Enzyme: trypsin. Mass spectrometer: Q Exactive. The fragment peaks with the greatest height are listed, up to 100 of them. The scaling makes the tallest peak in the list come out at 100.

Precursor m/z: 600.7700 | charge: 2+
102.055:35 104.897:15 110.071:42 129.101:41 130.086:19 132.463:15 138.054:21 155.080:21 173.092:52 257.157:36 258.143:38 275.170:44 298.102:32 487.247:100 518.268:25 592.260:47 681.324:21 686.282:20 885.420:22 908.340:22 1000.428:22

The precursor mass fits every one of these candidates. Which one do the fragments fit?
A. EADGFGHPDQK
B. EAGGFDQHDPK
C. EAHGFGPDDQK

A fits best. Matched fragment ions of the b and y series: 5 for A, 1 for B and 2 for C.

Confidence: 99%
Interpreted peaks: 102.055 is a1; 110.071 is imm(H); 129.101 is y1-H2O; 130.086 is y1-NH3; 173.092 is a2; 257.157 is y2-H2O; 258.143 is y2-NH3; 275.170 is y2; 298.102 is b3-H2O; 487.247 is y4; 592.260 is parent-NH3^2; 681.324 is y6; 885.420 is y8; 908.340 is b9-H2O; 1000.428 is y9